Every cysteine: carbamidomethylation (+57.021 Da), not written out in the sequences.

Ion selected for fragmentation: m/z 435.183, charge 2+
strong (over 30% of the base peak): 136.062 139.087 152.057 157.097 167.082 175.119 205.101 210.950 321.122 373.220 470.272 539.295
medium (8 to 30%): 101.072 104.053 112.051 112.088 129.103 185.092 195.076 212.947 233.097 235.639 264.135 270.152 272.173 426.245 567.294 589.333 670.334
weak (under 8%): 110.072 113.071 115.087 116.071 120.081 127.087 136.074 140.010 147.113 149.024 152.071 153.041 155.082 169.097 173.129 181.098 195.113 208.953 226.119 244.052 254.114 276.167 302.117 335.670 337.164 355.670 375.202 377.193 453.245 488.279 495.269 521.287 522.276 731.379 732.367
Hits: {"TMS(+79.97)PPTR": "secure, 99%"}
Modifications: phosphorylation on S3 | Bonds covered: 5 of 6 | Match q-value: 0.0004 | Source protein: Uncharacterized protein (NCU06515, Q7S878) | Residues the ladder does not order: T1-M2
Ions assigned:
y4: 470.272
y3: 373.220
y1: 175.119
y5-H3PO4: 539.295
a2: 205.101
y4++: 235.639
y5-H3PO4++: 270.152
M immonium: 104.053
b2: 233.097
y6-H3PO4: 670.334
R-NH3 immonium: 112.088
b3-H3PO4: 302.117
y4-NH3: 453.245
y2: 276.167
y6-H3PO4++: 335.670

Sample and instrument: Sample origin: Neurospora crassa. Enzymatic digestion was performed using trypsin. Mass spectrometer: Q Exactive.